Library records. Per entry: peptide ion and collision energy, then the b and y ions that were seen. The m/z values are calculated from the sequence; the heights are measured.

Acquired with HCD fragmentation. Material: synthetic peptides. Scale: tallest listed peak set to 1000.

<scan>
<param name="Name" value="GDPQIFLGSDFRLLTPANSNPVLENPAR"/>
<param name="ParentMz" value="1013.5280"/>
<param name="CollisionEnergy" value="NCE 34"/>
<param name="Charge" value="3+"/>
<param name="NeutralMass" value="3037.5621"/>
<ms2>
<peak mz="175.119" intensity="260" assignment="y_1"/>
<peak mz="246.156" intensity="25" assignment="y_2"/>
<peak mz="270.108" intensity="47" assignment="b_3"/>
<peak mz="343.209" intensity="161" assignment="y_3"/>
<peak mz="398.167" intensity="131" assignment="b_4"/>
<peak mz="448.253" intensity="88" assignment="y_8²⁺"/>
<peak mz="457.252" intensity="411" assignment="y_4"/>
<peak mz="511.251" intensity="145" assignment="b_5"/>
<peak mz="586.294" intensity="188" assignment="y_5"/>
<peak mz="658.320" intensity="140" assignment="b_6"/>
<peak mz="689.857" intensity="73" assignment="y_13²⁺"/>
<peak mz="699.378" intensity="304" assignment="y_6"/>
<peak mz="771.404" intensity="83" assignment="b_7"/>
<peak mz="798.447" intensity="128" assignment="y_7"/>
<peak mz="895.500" intensity="881" assignment="y_8"/>
<peak mz="931.516" intensity="37" assignment="y_17²⁺"/>
<peak mz="1005.050" intensity="1000" assignment="y_18²⁺"/>
<peak mz="1009.543" intensity="173" assignment="y_9"/>
<peak mz="1062.563" intensity="43" assignment="y_19²⁺"/>
<peak mz="1096.575" intensity="122" assignment="y_10"/>
<peak mz="1106.079" intensity="105" assignment="y_20²⁺"/>
<peak mz="1134.590" intensity="941" assignment="y_21²⁺"/>
<peak mz="1191.132" intensity="660" assignment="y_22²⁺"/>
<peak mz="1210.617" intensity="144" assignment="y_11"/>
<peak mz="1264.666" intensity="749" assignment="y_23²⁺"/>
<peak mz="1281.655" intensity="68" assignment="y_12"/>
<peak mz="1321.208" intensity="147" assignment="y_24²⁺"/>
<peak mz="1378.707" intensity="484" assignment="y_13"/>
<peak mz="1479.755" intensity="145" assignment="y_14"/>
<peak mz="1592.839" intensity="57" assignment="y_15"/>
<peak mz="1660.869" intensity="33" assignment="b_15"/>
<peak mz="1705.923" intensity="40" assignment="y_16"/>
</ms2>
</scan>

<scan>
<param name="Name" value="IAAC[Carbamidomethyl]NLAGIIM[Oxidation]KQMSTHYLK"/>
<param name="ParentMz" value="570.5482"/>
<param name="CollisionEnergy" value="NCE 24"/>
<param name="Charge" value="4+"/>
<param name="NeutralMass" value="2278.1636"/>
<ms2>
<peak mz="147.113" intensity="76" assignment="y_1"/>
<peak mz="185.128" intensity="375" assignment="b_2"/>
<peak mz="256.166" intensity="40" assignment="b_3"/>
<peak mz="260.197" intensity="37" assignment="y_2"/>
<peak mz="465.909" intensity="111" assignment="y_11³⁺"/>
<peak mz="503.604" intensity="70" assignment="y_12³⁺"/>
<peak mz="522.611" intensity="222" assignment="y_13³⁺"/>
<peak mz="530.239" intensity="400" assignment="b_5"/>
<peak mz="546.290" intensity="162" assignment="y_14³⁺"/>
<peak mz="583.984" intensity="52" assignment="y_15³⁺"/>
<peak mz="621.999" intensity="46" assignment="y_16³⁺"/>
<peak mz="641.818" intensity="265" assignment="y_10²⁺"/>
<peak mz="643.323" intensity="275" assignment="b_6"/>
<peak mz="661.367" intensity="66" assignment="y_5"/>
<peak mz="675.342" intensity="273" assignment="y_17³⁺"/>
<peak mz="698.360" intensity="638" assignment="y_11²⁺"/>
<peak mz="699.021" intensity="539" assignment="y_18³⁺"/>
<peak mz="722.700" intensity="385" assignment="y_19³⁺"/>
<peak mz="748.399" intensity="69" assignment="y_6"/>
<peak mz="754.902" intensity="124" assignment="y_12²⁺"/>
<peak mz="771.382" intensity="246" assignment="b_8"/>
<peak mz="783.413" intensity="1000" assignment="y_13²⁺"/>
<peak mz="818.931" intensity="640" assignment="y_14²⁺"/>
<peak mz="875.473" intensity="70" assignment="y_15²⁺"/>
<peak mz="932.495" intensity="157" assignment="y_16²⁺"/>
<peak mz="1012.510" intensity="42" assignment="y_17²⁺"/>
</ms2>
</scan>

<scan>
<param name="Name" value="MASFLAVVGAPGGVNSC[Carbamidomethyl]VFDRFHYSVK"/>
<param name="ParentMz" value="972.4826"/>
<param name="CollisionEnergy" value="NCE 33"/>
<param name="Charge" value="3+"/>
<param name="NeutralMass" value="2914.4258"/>
<ms2>
<peak mz="147.113" intensity="693" assignment="y_1"/>
<peak mz="203.085" intensity="334" assignment="b_2"/>
<peak mz="246.181" intensity="139" assignment="y_2"/>
<peak mz="290.117" intensity="441" assignment="b_3"/>
<peak mz="333.213" intensity="574" assignment="y_3"/>
<peak mz="496.277" intensity="811" assignment="y_4"/>
<peak mz="550.269" intensity="242" assignment="b_5"/>
<peak mz="621.307" intensity="274" assignment="b_6"/>
<peak mz="633.336" intensity="354" assignment="y_5"/>
<peak mz="720.375" intensity="135" assignment="b_7"/>
<peak mz="936.505" intensity="537" assignment="y_7"/>
<peak mz="984.973" intensity="1000" assignment="y_17²⁺"/>
<peak mz="1049.002" intensity="282" assignment="y_19²⁺"/>
<peak mz="1051.532" intensity="275" assignment="y_8"/>
<peak mz="1098.536" intensity="306" assignment="y_20²⁺"/>
<peak mz="1183.589" intensity="228" assignment="y_22²⁺"/>
<peak mz="1198.600" intensity="317" assignment="y_9"/>
<peak mz="1297.669" intensity="184" assignment="y_10"/>
<peak mz="1458.741" intensity="148" assignment="b_16"/>
<peak mz="1544.731" intensity="168" assignment="y_12"/>
<peak mz="1618.772" intensity="153" assignment="b_17"/>
<peak mz="1658.774" intensity="151" assignment="y_13"/>
</ms2>
</scan>

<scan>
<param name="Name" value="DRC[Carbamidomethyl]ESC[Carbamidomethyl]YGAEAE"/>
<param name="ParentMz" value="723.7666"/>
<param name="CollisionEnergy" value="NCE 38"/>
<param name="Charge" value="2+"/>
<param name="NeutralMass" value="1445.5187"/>
<ms2>
<peak mz="148.060" intensity="1000" assignment="y_1"/>
<peak mz="219.098" intensity="622" assignment="y_2"/>
<peak mz="272.135" intensity="114" assignment="b_2"/>
<peak mz="348.140" intensity="17" assignment="y_3"/>
<peak mz="404.639" intensity="42" assignment="b_6²⁺"/>
<peak mz="432.166" intensity="56" assignment="b_3"/>
<peak mz="486.171" intensity="34" assignment="b_7²⁺"/>
<peak mz="514.682" intensity="63" assignment="b_8²⁺"/>
<peak mz="561.209" intensity="208" assignment="b_4"/>
<peak mz="648.241" intensity="186" assignment="b_5"/>
<peak mz="808.271" intensity="458" assignment="b_6"/>
<peak mz="971.335" intensity="142" assignment="b_7"/>
<peak mz="1028.356" intensity="530" assignment="b_8"/>
<peak mz="1099.393" intensity="274" assignment="b_9"/>
<peak mz="1228.436" intensity="179" assignment="b_10"/>
</ms2>
</scan>

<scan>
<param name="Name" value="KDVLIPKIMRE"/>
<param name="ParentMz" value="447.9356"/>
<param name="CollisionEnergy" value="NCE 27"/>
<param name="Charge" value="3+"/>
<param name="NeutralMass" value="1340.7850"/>
<ms2>
<peak mz="148.060" intensity="169" assignment="y_1"/>
<peak mz="244.129" intensity="80" assignment="b_2"/>
<peak mz="274.647" intensity="52" assignment="y_4²⁺"/>
<peak mz="304.162" intensity="25" assignment="y_2"/>
<peak mz="338.694" intensity="39" assignment="y_5²⁺"/>
<peak mz="343.198" intensity="55" assignment="b_3"/>
<peak mz="387.221" intensity="1000" assignment="y_6²⁺"/>
<peak mz="397.760" intensity="4" assignment="b_7²⁺"/>
<peak mz="435.202" intensity="264" assignment="y_3"/>
<peak mz="443.763" intensity="101" assignment="y_7²⁺"/>
<peak mz="454.302" intensity="16" assignment="b_8²⁺"/>
<peak mz="456.282" intensity="276" assignment="b_4"/>
<peak mz="500.305" intensity="58" assignment="y_8²⁺"/>
<peak mz="548.286" intensity="503" assignment="y_4"/>
<peak mz="549.839" intensity="124" assignment="y_9²⁺"/>
<peak mz="569.366" intensity="234" assignment="b_5"/>
<peak mz="607.352" intensity="486" assignment="y_10²⁺"/>
<peak mz="666.419" intensity="12" assignment="b_6"/>
<peak mz="676.381" intensity="148" assignment="y_5"/>
<peak mz="773.434" intensity="464" assignment="y_6"/>
<peak mz="794.513" intensity="8" assignment="b_7"/>
<peak mz="886.518" intensity="21" assignment="y_7"/>
<peak mz="999.602" intensity="13" assignment="y_8"/>
</ms2>
</scan>

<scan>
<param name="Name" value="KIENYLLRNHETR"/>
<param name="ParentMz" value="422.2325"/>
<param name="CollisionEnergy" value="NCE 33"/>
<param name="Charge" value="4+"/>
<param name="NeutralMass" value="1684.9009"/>
<ms2>
<peak mz="175.119" intensity="161" assignment="y_1"/>
<peak mz="242.186" intensity="25" assignment="b_2"/>
<peak mz="271.638" intensity="58" assignment="y_4²⁺"/>
<peak mz="276.167" intensity="479" assignment="y_2"/>
<peak mz="328.659" intensity="16" assignment="y_5²⁺"/>
<peak mz="346.865" intensity="26" assignment="y_8³⁺"/>
<peak mz="371.229" intensity="33" assignment="b_3"/>
<peak mz="381.213" intensity="8" assignment="b_6²⁺"/>
<peak mz="382.221" intensity="7" assignment="b_9³⁺"/>
<peak mz="401.219" intensity="35" assignment="y_9³⁺"/>
<peak mz="405.209" intensity="193" assignment="y_3"/>
<peak mz="406.710" intensity="126" assignment="y_6²⁺"/>
<peak mz="439.234" intensity="8" assignment="y_10³⁺"/>
<peak mz="463.252" intensity="1000" assignment="y_7²⁺"/>
<peak mz="482.248" intensity="12" assignment="y_11³⁺"/>
<peak mz="485.272" intensity="58" assignment="b_4"/>
<peak mz="515.806" intensity="14" assignment="b_8²⁺"/>
<peak mz="519.794" intensity="513" assignment="y_8²⁺"/>
<peak mz="519.943" intensity="24" assignment="y_12³⁺"/>
<peak mz="542.268" intensity="32" assignment="y_4"/>
<peak mz="572.827" intensity="34" assignment="b_9²⁺"/>
<peak mz="601.325" intensity="178" assignment="y_9²⁺"/>
<peak mz="648.335" intensity="56" assignment="b_5"/>
<peak mz="656.311" intensity="61" assignment="y_5"/>
<peak mz="658.347" intensity="246" assignment="y_10²⁺"/>
<peak mz="722.868" intensity="268" assignment="y_11²⁺"/>
</ms2>
</scan>

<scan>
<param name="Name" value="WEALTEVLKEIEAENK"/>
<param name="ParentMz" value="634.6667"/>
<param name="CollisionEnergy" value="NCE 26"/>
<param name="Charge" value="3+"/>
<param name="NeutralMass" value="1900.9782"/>
<ms2>
<peak mz="147.113" intensity="19" assignment="y_1"/>
<peak mz="261.156" intensity="74" assignment="y_2"/>
<peak mz="316.129" intensity="216" assignment="b_2"/>
<peak mz="387.166" intensity="55" assignment="b_3"/>
<peak mz="390.198" intensity="4" assignment="y_3"/>
<peak mz="461.235" intensity="52" assignment="y_4"/>
<peak mz="480.753" intensity="35" assignment="y_8²⁺"/>
<peak mz="500.250" intensity="12" assignment="b_4"/>
<peak mz="537.295" intensity="20" assignment="y_9²⁺"/>
<peak mz="586.830" intensity="35" assignment="y_10²⁺"/>
<peak mz="590.278" intensity="57" assignment="y_5"/>
<peak mz="600.319" intensity="10" assignment="b_10²⁺"/>
<peak mz="651.351" intensity="52" assignment="y_11²⁺"/>
<peak mz="701.875" intensity="137" assignment="y_12²⁺"/>
<peak mz="703.362" intensity="38" assignment="y_6"/>
<peak mz="730.341" intensity="4" assignment="b_6"/>
<peak mz="758.417" intensity="205" assignment="y_13²⁺"/>
<peak mz="793.935" intensity="1000" assignment="y_14²⁺"/>
<peak mz="829.409" intensity="11" assignment="b_7"/>
<peak mz="832.405" intensity="70" assignment="y_7"/>
<peak mz="858.457" intensity="432" assignment="y_15²⁺"/>
<peak mz="878.444" intensity="11" assignment="b_15²⁺"/>
<peak mz="942.493" intensity="5" assignment="b_8"/>
<peak mz="960.500" intensity="48" assignment="y_8"/>
<peak mz="1073.584" intensity="27" assignment="y_9"/>
<peak mz="1172.652" intensity="10" assignment="y_10"/>
<peak mz="1301.695" intensity="4" assignment="y_11"/>
</ms2>
</scan>

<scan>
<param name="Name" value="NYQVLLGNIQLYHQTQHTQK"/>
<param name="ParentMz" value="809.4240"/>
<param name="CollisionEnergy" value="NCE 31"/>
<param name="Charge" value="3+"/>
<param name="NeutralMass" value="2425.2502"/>
<ms2>
<peak mz="147.113" intensity="20" assignment="y_1"/>
<peak mz="275.171" intensity="78" assignment="y_2"/>
<peak mz="278.114" intensity="362" assignment="b_2"/>
<peak mz="376.219" intensity="213" assignment="y_3"/>
<peak mz="406.172" intensity="983" assignment="b_3"/>
<peak mz="504.254" intensity="55" assignment="y_8²⁺"/>
<peak mz="505.241" intensity="322" assignment="b_4"/>
<peak mz="513.278" intensity="166" assignment="y_4"/>
<peak mz="585.786" intensity="29" assignment="y_9²⁺"/>
<peak mz="618.325" intensity="116" assignment="b_5"/>
<peak mz="641.337" intensity="70" assignment="y_5"/>
<peak mz="642.328" intensity="63" assignment="y_10²⁺"/>
<peak mz="706.357" intensity="95" assignment="y_11²⁺"/>
<peak mz="731.409" intensity="31" assignment="b_6"/>
<peak mz="742.384" intensity="153" assignment="y_6"/>
<peak mz="762.900" intensity="106" assignment="y_12²⁺"/>
<peak mz="788.430" intensity="17" assignment="b_7"/>
<peak mz="819.921" intensity="122" assignment="y_13²⁺"/>
<peak mz="848.432" intensity="1000" assignment="y_14²⁺"/>
<peak mz="870.443" intensity="166" assignment="y_7"/>
<peak mz="904.974" intensity="665" assignment="y_15²⁺"/>
<peak mz="961.516" intensity="893" assignment="y_16²⁺"/>
<peak mz="1007.502" intensity="350" assignment="y_8"/>
<peak mz="1011.050" intensity="522" assignment="y_17²⁺"/>
<peak mz="1075.079" intensity="182" assignment="y_18²⁺"/>
<peak mz="1170.565" intensity="291" assignment="y_9"/>
<peak mz="1283.649" intensity="194" assignment="y_10"/>
<peak mz="1411.708" intensity="143" assignment="y_11"/>
<peak mz="1524.792" intensity="24" assignment="y_12"/>
<peak mz="1695.856" intensity="48" assignment="y_14"/>
</ms2>
</scan>

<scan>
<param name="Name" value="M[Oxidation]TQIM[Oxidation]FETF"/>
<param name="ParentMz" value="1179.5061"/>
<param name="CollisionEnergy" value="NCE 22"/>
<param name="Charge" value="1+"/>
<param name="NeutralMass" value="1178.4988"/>
<ms2>
<peak mz="249.090" intensity="29" assignment="b_2"/>
<peak mz="377.149" intensity="130" assignment="b_3"/>
<peak mz="490.233" intensity="372" assignment="b_4"/>
<peak mz="543.245" intensity="33" assignment="y_4"/>
<peak mz="637.268" intensity="660" assignment="b_5"/>
<peak mz="690.280" intensity="387" assignment="y_5"/>
<peak mz="784.337" intensity="507" assignment="b_6"/>
<peak mz="803.364" intensity="249" assignment="y_6"/>
<peak mz="913.379" intensity="1000" assignment="b_7"/>
<peak mz="931.423" intensity="101" assignment="y_7"/>
<peak mz="1014.427" intensity="703" assignment="b_8"/>
<peak mz="1032.471" intensity="26" assignment="y_8"/>
</ms2>
</scan>

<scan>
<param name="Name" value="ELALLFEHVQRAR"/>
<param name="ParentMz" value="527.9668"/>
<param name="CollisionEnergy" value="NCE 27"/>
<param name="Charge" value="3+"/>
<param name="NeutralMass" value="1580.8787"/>
<ms2>
<peak mz="175.119" intensity="12" assignment="y_1"/>
<peak mz="201.632" intensity="1" assignment="y_3²⁺"/>
<peak mz="243.134" intensity="90" assignment="b_2"/>
<peak mz="246.156" intensity="3" assignment="y_2"/>
<peak mz="265.662" intensity="6" assignment="y_4²⁺"/>
<peak mz="314.171" intensity="50" assignment="b_3"/>
<peak mz="383.725" intensity="61" assignment="y_6²⁺"/>
<peak mz="402.257" intensity="2" assignment="y_3"/>
<peak mz="427.255" intensity="15" assignment="b_4"/>
<peak mz="448.246" intensity="108" assignment="y_7²⁺"/>
<peak mz="521.781" intensity="782" assignment="y_8²⁺"/>
<peak mz="526.792" intensity="1" assignment="b_9²⁺"/>
<peak mz="530.316" intensity="3" assignment="y_4"/>
<peak mz="540.339" intensity="3" assignment="b_5"/>
<peak mz="578.323" intensity="1000" assignment="y_9²⁺"/>
<peak mz="629.384" intensity="2" assignment="y_5"/>
<peak mz="634.865" intensity="411" assignment="y_10²⁺"/>
<peak mz="670.383" intensity="827" assignment="y_11²⁺"/>
<peak mz="726.925" intensity="32" assignment="y_12²⁺"/>
</ms2>
</scan>

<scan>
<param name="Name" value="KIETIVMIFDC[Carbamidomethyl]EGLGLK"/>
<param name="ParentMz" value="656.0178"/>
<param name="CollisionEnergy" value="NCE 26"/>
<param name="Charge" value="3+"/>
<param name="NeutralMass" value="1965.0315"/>
<ms2>
<peak mz="147.113" intensity="110" assignment="y_1"/>
<peak mz="242.186" intensity="6" assignment="b_2"/>
<peak mz="260.197" intensity="28" assignment="y_2"/>
<peak mz="317.218" intensity="150" assignment="y_3"/>
<peak mz="342.718" intensity="37" assignment="b_6²⁺"/>
<peak mz="371.229" intensity="16" assignment="b_3"/>
<peak mz="388.702" intensity="57" assignment="y_7²⁺"/>
<peak mz="408.238" intensity="105" assignment="b_7²⁺"/>
<peak mz="430.302" intensity="25" assignment="y_4"/>
<peak mz="446.216" intensity="58" assignment="y_8²⁺"/>
<peak mz="464.780" intensity="68" assignment="b_8²⁺"/>
<peak mz="472.277" intensity="18" assignment="b_4"/>
<peak mz="487.324" intensity="138" assignment="y_5"/>
<peak mz="519.750" intensity="333" assignment="y_9²⁺"/>
<peak mz="538.315" intensity="6" assignment="b_9²⁺"/>
<peak mz="576.292" intensity="85" assignment="y_10²⁺"/>
<peak mz="585.361" intensity="147" assignment="b_5"/>
<peak mz="616.366" intensity="121" assignment="y_6"/>
<peak mz="641.812" intensity="44" assignment="y_11²⁺"/>
<peak mz="684.429" intensity="554" assignment="b_6"/>
<peak mz="691.346" intensity="10" assignment="y_12²⁺"/>
<peak mz="768.875" intensity="4" assignment="b_13²⁺"/>
<peak mz="776.397" intensity="303" assignment="y_7"/>
<peak mz="815.470" intensity="1000" assignment="b_7"/>
<peak mz="853.928" intensity="14" assignment="b_15²⁺"/>
<peak mz="891.424" intensity="711" assignment="y_8"/>
<peak mz="928.554" intensity="505" assignment="b_8"/>
<peak mz="1038.492" intensity="901" assignment="y_9"/>
<peak mz="1075.622" intensity="38" assignment="b_9"/>
<peak mz="1151.577" intensity="154" assignment="y_10"/>
<peak mz="1190.649" intensity="29" assignment="b_10"/>
<peak mz="1282.617" intensity="52" assignment="y_11"/>
<peak mz="1536.744" intensity="10" assignment="b_13"/>
</ms2>
</scan>

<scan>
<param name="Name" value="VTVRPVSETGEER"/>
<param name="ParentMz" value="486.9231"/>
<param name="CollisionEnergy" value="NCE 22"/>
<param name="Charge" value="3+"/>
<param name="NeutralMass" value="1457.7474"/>
<ms2>
<peak mz="175.119" intensity="14" assignment="y_1"/>
<peak mz="201.123" intensity="224" assignment="b_2"/>
<peak mz="228.650" intensity="9" assignment="b_4²⁺"/>
<peak mz="245.616" intensity="12" assignment="y_4²⁺"/>
<peak mz="277.176" intensity="18" assignment="b_5²⁺"/>
<peak mz="296.140" intensity="113" assignment="y_5²⁺"/>
<peak mz="304.162" intensity="53" assignment="y_2"/>
<peak mz="326.711" intensity="41" assignment="b_6²⁺"/>
<peak mz="360.662" intensity="17" assignment="y_6²⁺"/>
<peak mz="370.227" intensity="45" assignment="b_7²⁺"/>
<peak mz="404.178" intensity="30" assignment="y_7²⁺"/>
<peak mz="433.204" intensity="39" assignment="y_3"/>
<peak mz="434.748" intensity="94" assignment="b_8²⁺"/>
<peak mz="456.293" intensity="18" assignment="b_4"/>
<peak mz="485.272" intensity="93" assignment="b_9²⁺"/>
<peak mz="490.226" intensity="263" assignment="y_4"/>
<peak mz="502.238" intensity="11" assignment="y_9²⁺"/>
<peak mz="513.783" intensity="9" assignment="b_10²⁺"/>
<peak mz="553.346" intensity="6" assignment="b_5"/>
<peak mz="578.304" intensity="8" assignment="b_11²⁺"/>
<peak mz="580.289" intensity="100" assignment="y_10²⁺"/>
<peak mz="591.273" intensity="250" assignment="y_5"/>
<peak mz="629.823" intensity="1000" assignment="y_11²⁺"/>
<peak mz="652.414" intensity="85" assignment="b_6"/>
<peak mz="680.347" intensity="779" assignment="y_12²⁺"/>
<peak mz="720.316" intensity="55" assignment="y_6"/>
<peak mz="739.446" intensity="63" assignment="b_7"/>
<peak mz="807.348" intensity="48" assignment="y_7"/>
<peak mz="868.489" intensity="126" assignment="b_8"/>
<peak mz="969.536" intensity="4" assignment="b_9"/>
<peak mz="1003.469" intensity="3" assignment="y_9"/>
<peak mz="1026.558" intensity="3" assignment="b_10"/>
</ms2>
</scan>